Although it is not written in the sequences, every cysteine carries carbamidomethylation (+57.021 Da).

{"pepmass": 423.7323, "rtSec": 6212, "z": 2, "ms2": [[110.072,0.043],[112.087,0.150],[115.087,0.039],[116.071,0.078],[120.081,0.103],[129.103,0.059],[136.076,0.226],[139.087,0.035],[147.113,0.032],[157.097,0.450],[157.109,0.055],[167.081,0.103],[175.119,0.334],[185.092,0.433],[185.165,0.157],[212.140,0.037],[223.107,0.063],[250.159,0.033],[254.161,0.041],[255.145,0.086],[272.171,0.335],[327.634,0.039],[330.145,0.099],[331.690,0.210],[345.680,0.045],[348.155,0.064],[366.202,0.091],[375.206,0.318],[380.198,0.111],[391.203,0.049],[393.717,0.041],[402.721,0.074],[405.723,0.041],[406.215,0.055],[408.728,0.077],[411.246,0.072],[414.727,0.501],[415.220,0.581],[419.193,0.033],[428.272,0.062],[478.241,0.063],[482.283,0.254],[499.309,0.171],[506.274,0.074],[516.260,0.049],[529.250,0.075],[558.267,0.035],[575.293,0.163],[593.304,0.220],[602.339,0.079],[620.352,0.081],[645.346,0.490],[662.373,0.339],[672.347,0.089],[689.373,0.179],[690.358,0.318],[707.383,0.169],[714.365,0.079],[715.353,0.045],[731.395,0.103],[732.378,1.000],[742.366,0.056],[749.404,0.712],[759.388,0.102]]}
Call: PSYARPR
Probability correct: 99%
PTMs: none
Formula: C37H59N13O10
Precursor mass error: -0.9 ppm
Share of listed intensity explained: 74%
Bond coverage: 6 of 6
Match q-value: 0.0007
From protein: Long-chain fatty acid transport protein 2 (Slc27a2, O35488)
Protein positions: 551-557
Species: Mus musculus
Peptide ends: one end was not made by the enzyme
Marked peaks: R-NH3 immonium (112.087), Y immonium (136.076), a2 (157.097), y1-H2O (157.109), b2-H2O (167.081), y1 (175.119), b2 (185.092), y4++ (250.159), y2-H2O (254.161), y2-NH3 (255.145), y2 (272.171), b3-H2O (330.145), y5++ (331.690), b3 (348.155), y6-H2O++ (366.202), y6++ (375.206), y3-NH3 (411.246), p-H2O++ (414.727), p-NH3++ (415.220), b4 (419.193), y3 (428.272), int SYAR (478.241), y4-NH3 (482.283), y4 (499.309), b5-NH3 (558.267), b5 (575.293), y5-NH3 (645.346), y5 (662.373), b6 (672.347), y6-H2O (731.395), y6-NH3 (732.378), y6 (749.404)

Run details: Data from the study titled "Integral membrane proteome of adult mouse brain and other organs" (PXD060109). Species sampled: Mus musculus. Digestion: trypsin.